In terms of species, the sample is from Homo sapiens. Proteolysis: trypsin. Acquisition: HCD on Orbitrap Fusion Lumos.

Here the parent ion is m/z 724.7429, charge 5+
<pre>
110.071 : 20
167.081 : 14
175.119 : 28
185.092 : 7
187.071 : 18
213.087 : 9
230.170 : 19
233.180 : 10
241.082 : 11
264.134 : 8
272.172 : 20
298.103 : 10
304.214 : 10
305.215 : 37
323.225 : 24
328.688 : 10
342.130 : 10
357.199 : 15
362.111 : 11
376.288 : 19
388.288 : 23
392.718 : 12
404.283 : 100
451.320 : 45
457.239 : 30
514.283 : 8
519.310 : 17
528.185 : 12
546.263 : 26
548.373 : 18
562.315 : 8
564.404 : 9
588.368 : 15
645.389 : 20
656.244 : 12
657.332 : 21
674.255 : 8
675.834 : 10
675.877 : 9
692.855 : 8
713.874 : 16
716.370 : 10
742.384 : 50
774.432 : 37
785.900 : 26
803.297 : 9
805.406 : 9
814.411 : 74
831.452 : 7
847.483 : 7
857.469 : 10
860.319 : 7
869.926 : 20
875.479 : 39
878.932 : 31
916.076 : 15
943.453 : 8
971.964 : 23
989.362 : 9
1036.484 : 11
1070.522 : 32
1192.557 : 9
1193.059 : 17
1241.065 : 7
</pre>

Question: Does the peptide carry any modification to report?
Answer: Yes, as follows: a TMTpro tag on the N-terminus and phosphorylation on S9.

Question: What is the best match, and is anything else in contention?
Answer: (tmtpro)-VPSGETPPS(ph)PSQEGEEGSGLSRPGEAGLGGQER 0.95

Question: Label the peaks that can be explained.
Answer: y1 (175.119), y5 (546.263), y7 (716.370), y11 (1070.522), y13++ (657.332), y14++ (713.874), y15++ (742.384), y16++ (785.900), y17++ (814.411), y18++ (878.932), y19++ (943.453), y20++ (971.964), y21++ (1036.484), y24++ (1192.557), b1 (404.283), b3 (588.368), b4 (645.389), b5 (774.432), b6 (875.479), y17-H2O++ (805.406), y18-H2O++ (869.926), b6-H2O (857.469), a1 (376.288), a6 (847.483), PS-H2O internal (167.081), PS internal (185.092), GE internal (187.071), PPS(ph) internal (362.111), PPS(ph)PSQ internal (674.255), whole tag (305.215), y24++ iso1 (1193.059)

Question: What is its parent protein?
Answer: Zinc finger protein 219 (ZNF219, Q9P2Y4), residues 690 to 722.

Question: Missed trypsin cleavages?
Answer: No missed cleavages.

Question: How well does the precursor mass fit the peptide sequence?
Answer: Computed m/z 724.7425, giving +0.6 ppm error.